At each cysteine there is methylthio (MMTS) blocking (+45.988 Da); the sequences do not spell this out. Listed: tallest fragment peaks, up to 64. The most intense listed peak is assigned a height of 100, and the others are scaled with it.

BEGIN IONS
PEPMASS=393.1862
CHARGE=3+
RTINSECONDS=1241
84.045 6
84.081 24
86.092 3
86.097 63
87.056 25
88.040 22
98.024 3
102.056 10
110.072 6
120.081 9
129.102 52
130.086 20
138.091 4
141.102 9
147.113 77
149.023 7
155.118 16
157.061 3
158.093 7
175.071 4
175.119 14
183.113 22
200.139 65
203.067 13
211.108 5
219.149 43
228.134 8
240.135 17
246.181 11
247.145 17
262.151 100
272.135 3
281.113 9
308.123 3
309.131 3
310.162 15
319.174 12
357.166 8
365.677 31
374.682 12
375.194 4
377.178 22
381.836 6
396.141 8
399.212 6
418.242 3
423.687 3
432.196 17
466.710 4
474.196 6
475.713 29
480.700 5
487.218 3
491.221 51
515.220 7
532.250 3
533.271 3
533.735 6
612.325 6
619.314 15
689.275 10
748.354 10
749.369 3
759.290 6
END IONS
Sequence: NLSDEKNDSR (near certain)
Theoretical neutral mass: 1176.5371 Da | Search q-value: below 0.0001 | Order not fixed by the main ion series: none
Peak assignments: y1 = 175.12, y2 = 262.15, y3 = 377.18, y4 = 491.22, y5 = 619.31, y5^2 = 310.16, y6 = 748.35, y6^2 = 374.68, y7^2 = 432.20, y8^2 = 475.71, y9^2 = 532.25, b2 = 228.13, y1-17 = 158.09, y4-17 = 474.20, y6-18^2 = 365.68, y7-17^2 = 423.69, y8-18^2 = 466.71, b2-17 = 211.11, a1 = 87.06, a2 = 200.14, internal SD-28 = 175.07, internal SD = 203.07, internal DEKN = 487.22, immonium E-18 = 84.05, immonium K-17 = 84.08, immonium L/I = 86.10, immonium D = 88.04, immonium E = 102.06

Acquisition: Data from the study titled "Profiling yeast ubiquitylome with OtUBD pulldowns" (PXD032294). The biological source of the sample is Saccharomyces cerevisiae. Sample conditions: material: whole cell lysate, affinity pulldown eluate; medium: YPD; time: mid-exponential phase. The digesting enzyme was trypsin. MS used: Q Exactive.